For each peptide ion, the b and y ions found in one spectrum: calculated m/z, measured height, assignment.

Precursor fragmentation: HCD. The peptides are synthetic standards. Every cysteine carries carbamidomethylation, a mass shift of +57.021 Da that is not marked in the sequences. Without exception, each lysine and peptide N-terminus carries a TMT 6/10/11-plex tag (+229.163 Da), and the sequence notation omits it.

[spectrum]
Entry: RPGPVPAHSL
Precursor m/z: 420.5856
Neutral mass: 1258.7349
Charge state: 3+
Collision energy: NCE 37
110.071[10000] <H immonium>
132.102[800] <y1>
193.639[200] <b1^2>
219.134[900] <y2>
270.676[400] <b3^2>
319.203[400] <b4^2>
356.193[200] <y3>
368.737[2300] <b5^2>
386.271[300] <b1>
417.263[4800] <b6^2>
452.782[9102] <b7^2>
521.311[200] <b8^2>
736.467[600] <b5>
904.557[500] <b7>

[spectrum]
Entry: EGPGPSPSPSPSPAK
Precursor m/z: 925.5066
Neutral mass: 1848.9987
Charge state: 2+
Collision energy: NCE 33
359.213[6802] <b1>
376.276[6201] <y1>
416.234[5098] <b2>
447.313[300] <y2>
456.771[500] <y7^2>
513.287[800] <b3>
544.366[8799] <y3>
548.814[1300] <y9^2>
570.308[4500] <b4>
631.398[700] <y4>
640.856[1100] <y11^2>
667.361[400] <b5>
669.367[800] <y12^2>
717.893[6001] <y13^2>
728.450[8198] <y5>
746.404[10000] <y14^2>
754.393[7202] <b6>
815.482[1000] <y6>
851.446[300] <b7>
912.535[8901] <y7>
938.478[5400] <b8>
999.567[1100] <y8>
1035.531[200] <b9>
1096.620[5601] <y9>
1122.563[2400] <b10>
1183.652[400] <y10>
1280.705[1200] <y11>
1306.648[1300] <b12>
1337.726[800] <y12>
1434.779[900] <y13>
1474.738[600] <b14>
1491.800[1000] <y14>

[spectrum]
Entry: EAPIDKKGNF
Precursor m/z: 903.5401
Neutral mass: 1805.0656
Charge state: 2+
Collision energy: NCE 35
359.213[10000] <b1>
430.250[8198] <b2>
526.337[7002] <y5^2>
527.303[1000] <b3>
556.839[500] <b6^2>
583.850[700] <y6^2>
640.387[1300] <b4>
688.919[4399] <y8^2>
694.409[1801] <y4>
724.437[4099] <y9^2>
735.468[2600] <b7^2>
755.414[9702] <b5>
763.979[1801] <b8^2>
821.001[3601] <b9^2>
1051.666[7300] <y5>
1112.672[700] <b6>
1166.693[1200] <y6>
1376.830[5000] <y8>
1447.867[1700] <y9>

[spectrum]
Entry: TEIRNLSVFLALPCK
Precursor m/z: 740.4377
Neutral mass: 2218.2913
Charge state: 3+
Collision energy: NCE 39
268.657[100] <y2^2>
317.183[2900] <y3^2>
331.218[200] <b1>
365.226[400] <b4^2>
376.276[2600] <y1>
460.260[600] <b2>
522.306[1000] <b7^2>
536.306[1899] <y2>
571.840[1700] <b8^2>
573.345[700] <b3>
632.370[600] <y9^2>
633.359[10000] <y3>
645.374[5000] <b9^2>
701.916[4900] <b10^2>
729.446[200] <b4>
737.435[6499] <b11^2>
746.443[1300] <y4>
793.977[1100] <b12^2>
817.480[1000] <y5>
880.526[300] <y13^2>
930.564[400] <y6>
1043.605[100] <b7>
1077.633[200] <y7>
1142.673[200] <b8>
1263.733[1200] <y9>
1289.741[400] <b9>
1376.817[100] <y10>
1402.826[200] <b10>
1473.863[300] <b11>
1586.947[100] <b12>

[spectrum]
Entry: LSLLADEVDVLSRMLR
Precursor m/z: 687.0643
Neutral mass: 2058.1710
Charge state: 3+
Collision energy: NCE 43
175.119[7700] <y1>
288.203[700] <y2>
331.692[400] <y5^2>
343.254[4399] <b1>
388.234[1100] <y6^2>
419.243[1400] <y3>
430.286[6899] <b2>
437.768[7900] <y7^2>
495.282[400] <y8^2>
543.370[10000] <b3>
544.816[1000] <y9^2>
609.337[2800] <y10^2>
656.454[6602] <b4>
662.377[900] <y5>
666.851[300] <y11^2>
702.369[600] <y12^2>
727.492[2600] <b5>
758.911[400] <y13^2>
775.461[700] <y6>
815.453[900] <y14^2>
820.975[400] <b13^2>
842.518[7598] <b6>
858.969[700] <y15^2>
874.529[1100] <y7>
943.037[400] <b15^2>
971.561[3101] <b7>
989.556[600] <y8>
1088.625[400] <y9>
1185.656[1600] <b9>
1217.667[300] <y10>
1403.731[400] <y12>

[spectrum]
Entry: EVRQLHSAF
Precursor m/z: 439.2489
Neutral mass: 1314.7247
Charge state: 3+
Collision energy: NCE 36
166.086[4500] <y1>
237.123[800] <y2>
307.695[2200] <b3^2>
359.213[2400] <b1>
371.724[5298] <b4^2>
428.266[10000] <b5^2>
458.281[600] <b2>
496.796[9102] <b6^2>
540.312[2000] <b7^2>
575.830[400] <b8^2>
614.382[600] <b3>
742.441[400] <b4>
855.525[1200] <b5>

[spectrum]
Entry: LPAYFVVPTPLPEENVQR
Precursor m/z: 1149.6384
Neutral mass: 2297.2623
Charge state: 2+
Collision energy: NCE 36
175.119[1000] <y1>
343.254[10000] <b1>
440.307[900] <b2>
511.344[1801] <b3>
516.289[1500] <y4>
645.331[900] <y5>
674.407[3201] <b4>
821.476[4099] <b5>
871.427[1500] <y7>
920.544[4399] <b6>
1019.613[3401] <b7>
1081.564[1700] <y9>
1279.664[9399] <y11>
1378.733[3000] <y12>
1477.801[1400] <y13>
1624.869[1400] <y14>
1956.023[2900] <y17>

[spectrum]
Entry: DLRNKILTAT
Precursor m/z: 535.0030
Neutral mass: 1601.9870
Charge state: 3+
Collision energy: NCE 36
120.066[1250] <y1>
191.103[833] <y2>
307.695[417] <b3^2>
345.197[7500] <b1>
438.292[417] <y6^2>
458.281[417] <b2>
495.313[1666] <y7^2>
599.887[417] <b6^2>
629.906[10000] <y9^2>
656.429[833] <b7^2>
706.953[833] <b8^2>

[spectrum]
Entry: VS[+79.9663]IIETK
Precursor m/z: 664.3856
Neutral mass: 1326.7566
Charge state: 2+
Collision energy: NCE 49
329.239[10000] <b1>
376.276[8799] <y1>
477.323[7402] <y2>
496.237[300] <b2>
606.366[4099] <y3>
719.450[2100] <y4>
832.534[500] <y5>

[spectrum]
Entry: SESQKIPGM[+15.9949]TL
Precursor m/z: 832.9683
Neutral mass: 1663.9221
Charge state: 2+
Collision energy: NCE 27
317.202[600] <b1>
380.185[300] <y3>
446.245[1700] <b2>
509.800[1200] <b5^2>
533.277[400] <b3>
534.259[10000] <y5>
566.342[8901] <b6^2>
566.833[4299] <y8^2>
614.869[800] <b7^2>
643.379[1100] <b8^2>
647.343[800] <y6>
661.335[500] <b4>
716.897[3101] <b9^2>
767.421[3000] <b10^2>
1004.601[300] <y7>
1018.593[1400] <b5>
1131.677[6299] <b6>
1132.660[3501] <y8>
1219.692[400] <y9>